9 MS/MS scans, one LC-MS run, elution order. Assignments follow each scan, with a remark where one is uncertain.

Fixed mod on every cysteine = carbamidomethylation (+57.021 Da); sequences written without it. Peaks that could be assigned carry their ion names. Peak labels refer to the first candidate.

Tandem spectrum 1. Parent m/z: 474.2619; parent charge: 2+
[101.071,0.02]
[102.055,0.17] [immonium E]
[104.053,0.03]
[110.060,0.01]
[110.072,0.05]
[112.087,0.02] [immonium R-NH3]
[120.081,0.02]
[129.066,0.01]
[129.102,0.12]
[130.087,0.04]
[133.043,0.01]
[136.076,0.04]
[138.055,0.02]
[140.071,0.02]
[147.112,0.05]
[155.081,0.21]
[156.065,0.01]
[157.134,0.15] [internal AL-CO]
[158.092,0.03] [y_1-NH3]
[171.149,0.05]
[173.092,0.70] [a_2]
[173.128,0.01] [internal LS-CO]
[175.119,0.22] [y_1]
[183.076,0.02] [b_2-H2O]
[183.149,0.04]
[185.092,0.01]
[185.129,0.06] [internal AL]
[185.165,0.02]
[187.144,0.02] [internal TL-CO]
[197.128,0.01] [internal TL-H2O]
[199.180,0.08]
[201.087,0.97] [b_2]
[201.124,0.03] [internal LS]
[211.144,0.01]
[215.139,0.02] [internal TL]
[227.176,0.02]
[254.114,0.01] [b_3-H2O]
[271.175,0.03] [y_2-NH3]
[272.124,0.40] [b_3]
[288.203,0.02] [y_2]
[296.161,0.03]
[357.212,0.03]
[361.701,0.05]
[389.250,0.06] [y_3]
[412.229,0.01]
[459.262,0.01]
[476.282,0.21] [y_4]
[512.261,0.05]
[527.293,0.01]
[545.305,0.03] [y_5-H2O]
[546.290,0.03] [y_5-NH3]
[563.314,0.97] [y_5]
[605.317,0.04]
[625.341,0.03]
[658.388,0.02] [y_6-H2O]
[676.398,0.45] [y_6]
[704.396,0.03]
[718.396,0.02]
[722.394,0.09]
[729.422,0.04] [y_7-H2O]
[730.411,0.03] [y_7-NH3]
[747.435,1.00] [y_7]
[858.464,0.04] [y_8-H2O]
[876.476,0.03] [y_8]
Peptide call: AEALSSTLR, firm
Precursor mass error: +0.9 ppm; Protein match: Testis-specific serine kinase substrate (TSKS, Q9UJT2); Residues: 512-520; Organism: Homo sapiens

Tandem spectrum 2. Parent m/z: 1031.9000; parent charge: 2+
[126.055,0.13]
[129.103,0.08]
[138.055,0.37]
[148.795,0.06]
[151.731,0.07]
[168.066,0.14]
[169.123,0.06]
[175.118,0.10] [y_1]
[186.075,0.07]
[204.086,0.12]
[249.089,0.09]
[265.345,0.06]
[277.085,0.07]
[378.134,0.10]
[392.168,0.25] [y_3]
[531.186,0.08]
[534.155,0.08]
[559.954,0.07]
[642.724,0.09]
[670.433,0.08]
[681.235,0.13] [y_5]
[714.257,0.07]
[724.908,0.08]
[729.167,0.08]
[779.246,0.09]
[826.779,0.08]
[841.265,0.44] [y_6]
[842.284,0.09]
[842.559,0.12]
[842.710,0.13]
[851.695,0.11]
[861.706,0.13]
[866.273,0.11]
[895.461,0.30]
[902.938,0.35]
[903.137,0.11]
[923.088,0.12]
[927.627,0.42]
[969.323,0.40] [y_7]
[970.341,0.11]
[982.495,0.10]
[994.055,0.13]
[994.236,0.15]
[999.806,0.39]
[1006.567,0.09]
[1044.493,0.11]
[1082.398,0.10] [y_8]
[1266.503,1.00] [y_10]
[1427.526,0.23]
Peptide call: ATTM[Oxidation]ESCPSLQCCEGCR, good
Precursor mass error: +8.3 ppm; Protein match: Protein FAM24A (FAM24A, A6NFZ4); Residues: 70-86; Organism: Homo sapiens

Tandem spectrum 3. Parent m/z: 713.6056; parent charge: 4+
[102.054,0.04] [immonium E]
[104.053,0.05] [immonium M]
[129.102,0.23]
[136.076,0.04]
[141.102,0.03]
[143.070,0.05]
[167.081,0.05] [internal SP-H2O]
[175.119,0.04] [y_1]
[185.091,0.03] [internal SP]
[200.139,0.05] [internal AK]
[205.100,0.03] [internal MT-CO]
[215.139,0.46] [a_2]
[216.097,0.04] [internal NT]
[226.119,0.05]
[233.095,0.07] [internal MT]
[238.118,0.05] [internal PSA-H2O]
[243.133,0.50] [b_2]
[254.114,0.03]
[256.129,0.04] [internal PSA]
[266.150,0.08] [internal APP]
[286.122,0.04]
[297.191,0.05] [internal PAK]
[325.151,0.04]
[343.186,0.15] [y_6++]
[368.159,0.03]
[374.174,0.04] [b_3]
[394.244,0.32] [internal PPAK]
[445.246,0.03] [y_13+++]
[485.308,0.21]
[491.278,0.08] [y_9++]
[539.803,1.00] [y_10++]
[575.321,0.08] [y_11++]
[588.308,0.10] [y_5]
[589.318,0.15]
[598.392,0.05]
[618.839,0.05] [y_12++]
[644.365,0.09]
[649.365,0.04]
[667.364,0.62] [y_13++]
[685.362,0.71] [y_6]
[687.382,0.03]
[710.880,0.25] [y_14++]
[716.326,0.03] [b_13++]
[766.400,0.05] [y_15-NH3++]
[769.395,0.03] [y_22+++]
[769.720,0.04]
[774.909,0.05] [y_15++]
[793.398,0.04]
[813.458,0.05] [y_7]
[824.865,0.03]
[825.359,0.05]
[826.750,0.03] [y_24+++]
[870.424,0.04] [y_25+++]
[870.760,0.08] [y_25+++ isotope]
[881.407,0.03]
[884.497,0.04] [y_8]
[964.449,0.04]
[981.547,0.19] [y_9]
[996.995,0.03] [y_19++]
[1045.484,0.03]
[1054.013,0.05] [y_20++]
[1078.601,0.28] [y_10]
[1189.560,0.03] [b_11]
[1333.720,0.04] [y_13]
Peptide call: LEMTAAKNTN[Deamidated]NNQSPSAPPAKPPSTQR, tentative / LEMTAAKNTNN[Deamidated]NQSPSAPPAKPPSTQR, speculative / LEMTAAKNTNNN[Deamidated]QSPSAPPAKPPSTQR, speculative / LEMTAAKN[Deamidated]TNNNQSPSAPPAKPPSTQR, speculative
Protein match: A-kinase anchor protein 4 (AKAP4, Q5JQC9); Residues: 177-203; Organism: Homo sapiens

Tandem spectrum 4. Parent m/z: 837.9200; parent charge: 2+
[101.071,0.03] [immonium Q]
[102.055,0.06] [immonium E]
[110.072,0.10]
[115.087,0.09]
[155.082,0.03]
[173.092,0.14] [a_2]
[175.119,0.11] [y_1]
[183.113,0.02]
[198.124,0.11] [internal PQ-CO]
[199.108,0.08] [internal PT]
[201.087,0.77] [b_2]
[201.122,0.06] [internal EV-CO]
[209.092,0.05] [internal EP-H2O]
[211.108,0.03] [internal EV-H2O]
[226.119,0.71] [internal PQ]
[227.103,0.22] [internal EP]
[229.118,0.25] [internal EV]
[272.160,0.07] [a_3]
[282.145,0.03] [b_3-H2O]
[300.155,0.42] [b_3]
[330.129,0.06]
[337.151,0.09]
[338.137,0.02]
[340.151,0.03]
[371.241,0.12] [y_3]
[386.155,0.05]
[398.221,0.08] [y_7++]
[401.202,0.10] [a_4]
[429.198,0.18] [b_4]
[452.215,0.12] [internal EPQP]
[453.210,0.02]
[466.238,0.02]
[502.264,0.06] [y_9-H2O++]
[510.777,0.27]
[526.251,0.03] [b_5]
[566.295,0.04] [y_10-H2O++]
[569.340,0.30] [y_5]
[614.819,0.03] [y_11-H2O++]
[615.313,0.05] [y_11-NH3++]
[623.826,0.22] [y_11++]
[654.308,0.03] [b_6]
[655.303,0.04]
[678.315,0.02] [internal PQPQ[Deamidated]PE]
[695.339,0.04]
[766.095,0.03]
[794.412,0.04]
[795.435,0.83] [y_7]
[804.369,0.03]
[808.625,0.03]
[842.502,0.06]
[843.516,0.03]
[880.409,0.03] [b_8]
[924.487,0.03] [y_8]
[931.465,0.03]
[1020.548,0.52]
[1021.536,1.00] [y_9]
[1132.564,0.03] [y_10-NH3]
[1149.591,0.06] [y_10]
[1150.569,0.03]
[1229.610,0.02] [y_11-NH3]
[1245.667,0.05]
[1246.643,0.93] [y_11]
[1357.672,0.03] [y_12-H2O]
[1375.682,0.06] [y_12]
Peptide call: AEVEPQPQ[Deamidated]PEPTPVR, fair / AEVEPQ[Deamidated]PQPEPTPVR, speculative
Protein match: Glyceraldehyde-3-phosphate dehydrogenase, testis-specific (GAPDHS, O14556); Residues: 34-48; Organism: Homo sapiens

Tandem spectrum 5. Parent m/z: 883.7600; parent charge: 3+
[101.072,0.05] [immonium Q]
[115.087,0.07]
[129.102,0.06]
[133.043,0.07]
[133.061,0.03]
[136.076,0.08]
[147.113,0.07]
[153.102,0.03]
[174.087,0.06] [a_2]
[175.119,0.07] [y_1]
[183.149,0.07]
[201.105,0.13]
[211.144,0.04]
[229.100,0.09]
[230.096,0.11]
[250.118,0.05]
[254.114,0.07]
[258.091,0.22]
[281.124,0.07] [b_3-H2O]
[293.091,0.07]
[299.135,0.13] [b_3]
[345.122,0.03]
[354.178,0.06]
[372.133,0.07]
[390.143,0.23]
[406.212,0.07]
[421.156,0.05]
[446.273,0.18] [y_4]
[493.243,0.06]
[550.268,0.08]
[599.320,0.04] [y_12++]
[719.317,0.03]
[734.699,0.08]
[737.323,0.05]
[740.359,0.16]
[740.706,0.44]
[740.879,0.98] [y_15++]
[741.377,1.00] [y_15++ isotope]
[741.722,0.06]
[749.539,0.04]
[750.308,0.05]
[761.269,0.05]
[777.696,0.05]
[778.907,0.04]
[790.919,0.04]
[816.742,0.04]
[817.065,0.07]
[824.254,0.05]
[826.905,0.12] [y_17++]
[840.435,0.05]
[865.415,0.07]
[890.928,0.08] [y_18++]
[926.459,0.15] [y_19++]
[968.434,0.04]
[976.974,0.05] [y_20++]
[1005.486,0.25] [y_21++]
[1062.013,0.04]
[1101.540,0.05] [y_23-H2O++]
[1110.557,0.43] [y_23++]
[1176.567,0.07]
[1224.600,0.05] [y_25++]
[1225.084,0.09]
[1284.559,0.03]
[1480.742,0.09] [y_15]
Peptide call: NSPMPLGTAQGDPGEAGTRPGPDASLR, firm
Precursor mass error: -1.2 ppm; Protein match: Actin-like protein 7B (ACTL7B, Q9Y614); Residues: 5-31; Organism: Homo sapiens

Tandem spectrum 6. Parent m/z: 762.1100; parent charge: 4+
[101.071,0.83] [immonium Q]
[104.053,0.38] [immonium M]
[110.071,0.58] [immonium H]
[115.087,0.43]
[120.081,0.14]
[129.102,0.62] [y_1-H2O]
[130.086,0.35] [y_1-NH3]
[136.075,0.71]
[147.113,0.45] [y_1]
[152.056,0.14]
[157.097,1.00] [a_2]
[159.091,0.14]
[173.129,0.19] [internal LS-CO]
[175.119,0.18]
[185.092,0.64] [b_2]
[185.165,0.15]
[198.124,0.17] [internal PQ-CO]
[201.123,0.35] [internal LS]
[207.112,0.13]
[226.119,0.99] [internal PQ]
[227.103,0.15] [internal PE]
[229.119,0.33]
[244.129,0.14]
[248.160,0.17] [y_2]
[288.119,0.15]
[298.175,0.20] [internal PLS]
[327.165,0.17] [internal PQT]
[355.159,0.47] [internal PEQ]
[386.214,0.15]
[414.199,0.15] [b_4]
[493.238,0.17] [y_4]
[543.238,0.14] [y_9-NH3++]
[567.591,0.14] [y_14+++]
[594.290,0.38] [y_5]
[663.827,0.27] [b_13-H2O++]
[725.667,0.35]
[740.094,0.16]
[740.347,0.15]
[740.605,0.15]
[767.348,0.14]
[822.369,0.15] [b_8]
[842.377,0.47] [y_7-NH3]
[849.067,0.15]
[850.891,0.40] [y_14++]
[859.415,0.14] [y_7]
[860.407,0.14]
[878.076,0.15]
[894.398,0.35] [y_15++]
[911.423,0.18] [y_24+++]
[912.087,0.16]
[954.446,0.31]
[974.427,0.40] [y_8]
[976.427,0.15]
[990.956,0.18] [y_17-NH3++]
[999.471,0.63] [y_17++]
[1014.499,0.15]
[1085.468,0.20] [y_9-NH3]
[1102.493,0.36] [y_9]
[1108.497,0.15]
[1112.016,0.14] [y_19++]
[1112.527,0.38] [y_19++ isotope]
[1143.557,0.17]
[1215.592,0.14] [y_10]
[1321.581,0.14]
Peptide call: SPQTSPSHPQPLSPEQMLQDQHTMNTK at M+1, good
Protein match: Protein FAM186B (FAM186B, Q8IYM0); Residues: 182-208; Organism: Homo sapiens

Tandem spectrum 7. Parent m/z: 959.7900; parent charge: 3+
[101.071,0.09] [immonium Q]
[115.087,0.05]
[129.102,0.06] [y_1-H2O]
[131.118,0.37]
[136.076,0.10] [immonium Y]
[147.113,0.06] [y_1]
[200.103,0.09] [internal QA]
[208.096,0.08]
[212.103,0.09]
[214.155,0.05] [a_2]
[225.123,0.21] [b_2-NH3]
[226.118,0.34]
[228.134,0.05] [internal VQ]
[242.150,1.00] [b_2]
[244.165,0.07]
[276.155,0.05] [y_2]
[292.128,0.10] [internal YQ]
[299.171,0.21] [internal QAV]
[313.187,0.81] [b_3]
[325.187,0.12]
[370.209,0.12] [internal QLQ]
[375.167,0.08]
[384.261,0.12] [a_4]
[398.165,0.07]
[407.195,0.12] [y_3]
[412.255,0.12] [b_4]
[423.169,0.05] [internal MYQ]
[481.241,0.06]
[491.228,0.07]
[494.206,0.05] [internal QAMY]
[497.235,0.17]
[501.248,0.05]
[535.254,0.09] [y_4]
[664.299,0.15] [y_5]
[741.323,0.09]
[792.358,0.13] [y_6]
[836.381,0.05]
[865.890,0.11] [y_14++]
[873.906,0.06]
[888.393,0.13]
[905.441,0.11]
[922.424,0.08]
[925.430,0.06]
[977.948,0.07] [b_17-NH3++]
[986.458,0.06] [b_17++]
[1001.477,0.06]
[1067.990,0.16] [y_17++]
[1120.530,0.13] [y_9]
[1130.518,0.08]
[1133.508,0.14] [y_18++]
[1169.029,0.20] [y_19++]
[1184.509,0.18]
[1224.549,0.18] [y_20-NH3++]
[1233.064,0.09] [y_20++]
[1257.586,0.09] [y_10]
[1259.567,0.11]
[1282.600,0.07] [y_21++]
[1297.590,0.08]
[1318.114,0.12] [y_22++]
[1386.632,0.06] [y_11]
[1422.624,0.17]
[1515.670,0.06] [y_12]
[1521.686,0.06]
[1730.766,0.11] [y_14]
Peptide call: LQAVQAMYQISQEEHSQLQEQMEK at M+1, good
Protein match: Coiled-coil domain-containing protein 136 (CCDC136, Q96JN2); Residues: 860-883; Organism: Homo sapiens

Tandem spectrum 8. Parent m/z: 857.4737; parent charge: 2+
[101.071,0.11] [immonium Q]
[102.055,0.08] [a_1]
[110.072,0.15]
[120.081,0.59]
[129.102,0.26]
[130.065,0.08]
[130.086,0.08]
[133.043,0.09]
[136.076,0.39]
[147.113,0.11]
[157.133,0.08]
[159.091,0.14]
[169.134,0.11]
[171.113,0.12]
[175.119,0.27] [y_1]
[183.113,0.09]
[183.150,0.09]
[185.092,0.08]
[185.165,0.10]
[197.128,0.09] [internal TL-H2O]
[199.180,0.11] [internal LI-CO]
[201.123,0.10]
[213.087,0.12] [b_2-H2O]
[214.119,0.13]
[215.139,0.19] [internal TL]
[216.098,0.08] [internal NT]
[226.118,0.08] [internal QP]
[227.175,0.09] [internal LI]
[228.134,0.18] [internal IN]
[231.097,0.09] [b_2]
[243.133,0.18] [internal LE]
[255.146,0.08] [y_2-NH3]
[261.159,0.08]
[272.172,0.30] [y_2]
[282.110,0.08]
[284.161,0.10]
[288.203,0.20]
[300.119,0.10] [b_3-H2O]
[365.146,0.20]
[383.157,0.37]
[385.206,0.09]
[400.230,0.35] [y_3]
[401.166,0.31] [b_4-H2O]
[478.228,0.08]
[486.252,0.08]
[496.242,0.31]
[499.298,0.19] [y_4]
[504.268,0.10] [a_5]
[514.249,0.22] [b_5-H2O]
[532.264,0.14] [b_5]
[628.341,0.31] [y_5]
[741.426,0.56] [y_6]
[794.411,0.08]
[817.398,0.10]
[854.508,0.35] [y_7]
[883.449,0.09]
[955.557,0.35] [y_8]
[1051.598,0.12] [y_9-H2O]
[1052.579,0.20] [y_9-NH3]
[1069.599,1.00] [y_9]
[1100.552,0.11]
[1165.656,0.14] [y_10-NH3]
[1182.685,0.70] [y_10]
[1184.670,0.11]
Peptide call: ETSTLINTILEVQPR, firm
Precursor mass error: +1.2 ppm; Protein match: Dynein axonemal heavy chain 6 (DNAH6, Q9C0G6); Residues: 3830-3844; Organism: Homo sapiens

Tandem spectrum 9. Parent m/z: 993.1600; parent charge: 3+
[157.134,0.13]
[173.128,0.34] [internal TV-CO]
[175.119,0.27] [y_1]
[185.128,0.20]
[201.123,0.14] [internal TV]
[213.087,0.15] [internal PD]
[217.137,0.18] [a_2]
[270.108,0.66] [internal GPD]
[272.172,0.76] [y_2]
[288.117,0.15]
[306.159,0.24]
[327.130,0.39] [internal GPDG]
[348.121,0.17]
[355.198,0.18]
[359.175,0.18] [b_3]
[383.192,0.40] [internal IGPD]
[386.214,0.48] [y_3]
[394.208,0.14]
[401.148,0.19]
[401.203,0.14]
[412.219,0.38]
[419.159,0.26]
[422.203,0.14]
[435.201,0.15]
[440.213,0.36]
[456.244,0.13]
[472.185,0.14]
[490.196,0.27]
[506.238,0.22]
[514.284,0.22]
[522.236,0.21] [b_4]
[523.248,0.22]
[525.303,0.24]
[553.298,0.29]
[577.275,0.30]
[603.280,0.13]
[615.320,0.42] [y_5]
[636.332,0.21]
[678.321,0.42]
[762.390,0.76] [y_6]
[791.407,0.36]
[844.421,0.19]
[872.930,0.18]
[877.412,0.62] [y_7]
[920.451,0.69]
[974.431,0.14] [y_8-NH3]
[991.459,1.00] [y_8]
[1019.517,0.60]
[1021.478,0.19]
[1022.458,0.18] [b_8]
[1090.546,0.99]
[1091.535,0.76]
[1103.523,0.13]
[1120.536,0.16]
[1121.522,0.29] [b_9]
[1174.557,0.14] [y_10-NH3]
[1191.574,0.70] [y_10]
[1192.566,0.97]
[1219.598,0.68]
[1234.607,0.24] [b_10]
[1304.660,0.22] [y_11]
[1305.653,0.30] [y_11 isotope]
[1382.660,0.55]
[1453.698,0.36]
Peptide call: MLNYIEQ[Deamidated]EVIGPDGLITVNDFTQNPR, good
Precursor mass error: +1.4 ppm; Protein match: Ropporin-1B (ROPN1B, Q9BZX4); Residues: 183-208; Organism: Homo sapiens

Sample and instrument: The specimen is from Homo sapiens. Recorded for this sample: material: ejaculated spermatozoa. The peptides result from digestion with trypsin. Fragment ions were generated by HCD.